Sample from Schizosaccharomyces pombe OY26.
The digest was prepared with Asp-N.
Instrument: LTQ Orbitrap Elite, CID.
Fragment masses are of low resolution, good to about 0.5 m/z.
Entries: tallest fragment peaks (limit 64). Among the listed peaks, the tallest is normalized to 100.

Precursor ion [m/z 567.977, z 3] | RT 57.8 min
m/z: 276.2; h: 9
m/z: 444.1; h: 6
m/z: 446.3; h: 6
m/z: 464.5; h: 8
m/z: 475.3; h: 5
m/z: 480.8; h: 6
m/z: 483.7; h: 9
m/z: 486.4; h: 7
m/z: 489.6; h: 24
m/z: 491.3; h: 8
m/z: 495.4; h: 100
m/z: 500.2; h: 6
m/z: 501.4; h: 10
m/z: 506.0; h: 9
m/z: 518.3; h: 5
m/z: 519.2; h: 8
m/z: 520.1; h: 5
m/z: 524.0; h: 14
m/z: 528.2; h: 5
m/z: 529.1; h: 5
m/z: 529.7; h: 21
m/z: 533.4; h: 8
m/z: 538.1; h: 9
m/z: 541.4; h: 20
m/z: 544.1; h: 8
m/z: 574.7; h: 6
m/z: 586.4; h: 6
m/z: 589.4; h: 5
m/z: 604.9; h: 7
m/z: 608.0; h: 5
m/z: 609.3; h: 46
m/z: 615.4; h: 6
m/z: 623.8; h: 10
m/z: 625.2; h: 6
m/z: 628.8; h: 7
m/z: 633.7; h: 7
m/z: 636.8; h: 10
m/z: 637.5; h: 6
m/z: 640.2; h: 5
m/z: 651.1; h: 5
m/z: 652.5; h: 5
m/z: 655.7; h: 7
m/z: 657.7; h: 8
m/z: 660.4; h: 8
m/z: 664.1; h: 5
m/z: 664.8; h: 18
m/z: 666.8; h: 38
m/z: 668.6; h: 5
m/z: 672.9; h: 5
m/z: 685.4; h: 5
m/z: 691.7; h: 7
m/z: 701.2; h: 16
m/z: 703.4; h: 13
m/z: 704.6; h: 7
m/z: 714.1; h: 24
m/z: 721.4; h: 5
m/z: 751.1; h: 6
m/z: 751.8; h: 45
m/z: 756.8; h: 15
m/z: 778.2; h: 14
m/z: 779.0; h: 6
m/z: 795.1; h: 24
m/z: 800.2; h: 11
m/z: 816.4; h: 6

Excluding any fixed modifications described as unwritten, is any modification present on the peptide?
Negative.

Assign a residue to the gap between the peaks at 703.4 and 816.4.
gap=113.0; residue=leucine or isoleucine (L/I); residue mass=113.1

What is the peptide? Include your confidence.
LSTQTRQALEQAVKE - 99%

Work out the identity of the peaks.
m/z 276.2: y2
m/z 446.3: y4
m/z 491.3: b9-H2O^2
m/z 495.4: y13-H2O^3
m/z 501.4: y13^3
m/z 586.4: y10^2
m/z 636.8: y11^2
m/z 664.8: b12^2
m/z 701.2: y12^2
m/z 703.4: y6
m/z 714.1: b13^2
m/z 751.8: y13^2
m/z 778.2: b14^2
m/z 795.1: y14^2
m/z 816.4: y7

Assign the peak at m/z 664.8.
m/z 664.8 corresponds to b12^2, i.e. the first 12 residues (LSTQTRQALEQA), charge 2+.

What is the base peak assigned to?
m/z 495.4: y13-H2O^3, the last 13 residues (TQTRQALEQAVKE), charge 3+ after loss of water.

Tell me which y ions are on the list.
y2, y4, y6, y7, y10, y11, y12, y13 and y14.

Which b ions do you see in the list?
b12, b13 and b14.